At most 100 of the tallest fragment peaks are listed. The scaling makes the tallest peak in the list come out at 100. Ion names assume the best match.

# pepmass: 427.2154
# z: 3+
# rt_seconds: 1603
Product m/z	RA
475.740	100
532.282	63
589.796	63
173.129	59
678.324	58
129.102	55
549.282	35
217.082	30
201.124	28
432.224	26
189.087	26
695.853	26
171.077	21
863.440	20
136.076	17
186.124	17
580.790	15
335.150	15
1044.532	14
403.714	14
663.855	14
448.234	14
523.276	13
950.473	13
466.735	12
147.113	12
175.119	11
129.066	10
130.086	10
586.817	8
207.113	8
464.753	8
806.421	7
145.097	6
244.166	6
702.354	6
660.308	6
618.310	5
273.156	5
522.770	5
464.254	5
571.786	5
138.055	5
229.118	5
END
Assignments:
173.13	internal LS-CO
175.12	y1
186.12	internal GK
189.09	a2
201.12	internal LS
217.08	b2
229.12	internal DL
273.16	internal SGK
335.15	y2
403.71	y6++
432.22	y7++
448.23	y3
466.74	y8-H2O++
475.74	y8++
523.28	y9-H2O++
532.28	y9++
549.28	y4
580.79	y10-H2O++
589.80	y10++
660.31	y5-H2O
678.32	y5
806.42	y6
863.44	y7
950.47	y8
Peptide matches: {"TDLSGKETIC(cam)R": 0.99}
Modifications: carbamidomethylation on C10
Elemental formula: C51H90N16O20S
Precursor mass error: +0.4 ppm
Precursor neutral mass: 1278.624 Da

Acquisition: The sample analysed here came from Homo sapiens. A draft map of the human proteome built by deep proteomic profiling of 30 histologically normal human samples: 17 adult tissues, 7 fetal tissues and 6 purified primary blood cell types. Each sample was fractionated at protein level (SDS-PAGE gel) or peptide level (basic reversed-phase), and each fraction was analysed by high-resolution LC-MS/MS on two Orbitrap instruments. Sample conditions: clinical group: histologically normal; time: fetal; material: liver; extract: basic reversed-phase peptide fractionation; method: basic reversed-phase fractionation, LTQ Orbitrap Elite; fraction: 13. These are HCD spectra.